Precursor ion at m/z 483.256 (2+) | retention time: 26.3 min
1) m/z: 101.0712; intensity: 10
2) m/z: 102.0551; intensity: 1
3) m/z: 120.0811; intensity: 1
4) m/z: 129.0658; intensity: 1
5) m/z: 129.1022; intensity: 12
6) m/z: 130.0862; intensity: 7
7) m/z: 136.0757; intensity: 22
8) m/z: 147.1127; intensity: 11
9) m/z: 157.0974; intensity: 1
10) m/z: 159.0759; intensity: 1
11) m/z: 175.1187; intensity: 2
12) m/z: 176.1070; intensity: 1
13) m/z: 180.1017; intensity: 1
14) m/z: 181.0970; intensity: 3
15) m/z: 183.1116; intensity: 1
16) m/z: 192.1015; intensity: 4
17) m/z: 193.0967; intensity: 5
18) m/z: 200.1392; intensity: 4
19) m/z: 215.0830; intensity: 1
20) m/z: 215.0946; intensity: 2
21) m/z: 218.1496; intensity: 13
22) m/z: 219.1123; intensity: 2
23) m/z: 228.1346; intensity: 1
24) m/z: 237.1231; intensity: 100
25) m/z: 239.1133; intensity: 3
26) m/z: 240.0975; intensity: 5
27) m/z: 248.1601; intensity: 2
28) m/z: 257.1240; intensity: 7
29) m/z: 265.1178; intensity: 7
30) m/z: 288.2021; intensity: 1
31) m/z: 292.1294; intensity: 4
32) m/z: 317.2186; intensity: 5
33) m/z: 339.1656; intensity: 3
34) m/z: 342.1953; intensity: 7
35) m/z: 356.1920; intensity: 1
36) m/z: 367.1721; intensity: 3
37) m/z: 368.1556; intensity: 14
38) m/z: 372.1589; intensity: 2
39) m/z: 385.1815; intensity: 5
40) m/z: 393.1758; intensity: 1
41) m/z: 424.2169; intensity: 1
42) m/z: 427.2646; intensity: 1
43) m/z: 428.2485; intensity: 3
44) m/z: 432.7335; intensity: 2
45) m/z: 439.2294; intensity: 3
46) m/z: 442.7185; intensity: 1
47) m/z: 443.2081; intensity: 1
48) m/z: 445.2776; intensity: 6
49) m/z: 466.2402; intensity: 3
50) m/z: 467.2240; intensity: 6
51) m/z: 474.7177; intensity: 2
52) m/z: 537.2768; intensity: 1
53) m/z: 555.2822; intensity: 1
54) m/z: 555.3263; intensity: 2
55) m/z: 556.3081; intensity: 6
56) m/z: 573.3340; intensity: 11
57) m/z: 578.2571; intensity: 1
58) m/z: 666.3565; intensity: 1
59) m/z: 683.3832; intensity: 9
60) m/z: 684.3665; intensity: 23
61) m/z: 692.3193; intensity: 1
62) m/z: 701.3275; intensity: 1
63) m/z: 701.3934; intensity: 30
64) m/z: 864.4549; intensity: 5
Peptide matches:
1. TYQQQVAK	99%
Formula: C42H68N12O14
Calculated mass: 964.4978 Da
Backbone bonds with an ion: 7 of 7
Matched peaks:
147.1127	y1
218.1496	y2
317.2186	y3
445.2776	y4
573.3340	y5
701.3934	y6
864.4549	y7
432.7335	y7²⁺
265.1178	b2
393.1758	b3
129.1022	y1-H2O
130.0862	y1-NH3
200.1392	y2-H2O
427.2646	y4-H2O
428.2485	y4-NH3
556.3081	y5-NH3
684.3665	y6-NH3
424.2169	y7-NH3²⁺
237.1231	a2
228.1346	internal QV
257.1240	internal QQ
292.1294	internal YQ
356.1920	internal QQV
385.1815	internal QQQ
101.0712	immonium Q
136.0757	immonium Y

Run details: Proteolytic enzyme: trypsin. Acquisition was done on Q Exactive HF.